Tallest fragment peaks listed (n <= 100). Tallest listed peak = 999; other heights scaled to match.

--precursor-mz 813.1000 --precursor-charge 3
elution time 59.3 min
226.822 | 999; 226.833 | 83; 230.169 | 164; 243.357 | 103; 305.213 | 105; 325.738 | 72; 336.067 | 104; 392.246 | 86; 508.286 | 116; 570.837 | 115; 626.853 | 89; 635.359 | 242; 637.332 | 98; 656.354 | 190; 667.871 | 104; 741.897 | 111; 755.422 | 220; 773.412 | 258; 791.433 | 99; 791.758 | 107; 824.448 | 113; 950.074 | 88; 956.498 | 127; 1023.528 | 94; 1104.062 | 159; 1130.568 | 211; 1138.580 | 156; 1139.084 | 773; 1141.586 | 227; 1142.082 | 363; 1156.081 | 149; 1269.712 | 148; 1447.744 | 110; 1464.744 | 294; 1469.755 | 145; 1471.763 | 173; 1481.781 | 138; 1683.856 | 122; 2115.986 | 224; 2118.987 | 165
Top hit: [+304.2071]-STYVSNPDEAK[+304.2071]EYLGR
ID confidence: firm, 99%
Mods: a TMTpro tag on the N-terminus and a TMTpro tag on K11 | Theoretical neutral mass: 2436.2782 Da | Mass error: -0.0 ppm | Intensity explained: 29% | Cleavages seen: 8 of 15 | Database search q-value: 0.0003 | Taxon: Bdellovibrio bacteriovorus | Residues whose order the peaks leave open: T2-Y3, S5-N6, P7-D8, A10-K11, Y13-R16
Peaks accounted for:
508.286  y4
637.332  y5
570.837  y7^2
1269.712  y8
635.359  y8^2
1481.781  y10
1023.528  y15^2
392.246  b1
656.354  b3
755.422  b4
956.498  b6
626.853  y8-NH3^2
1464.744  y10-NH3
824.448  b5-H2O
305.213  tag ion

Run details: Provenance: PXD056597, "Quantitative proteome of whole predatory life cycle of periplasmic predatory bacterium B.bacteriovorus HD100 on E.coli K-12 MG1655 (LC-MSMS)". The sample material stems from Bdellovibrio bacteriovorus HD100. The sample: strain: HD100 and K-12 MG1655; material: cell pellet; genotype: wild type; medium: Ca/HEPES buffer. Protease for the digest: trypsin. The data come from Orbitrap Fusion Lumos.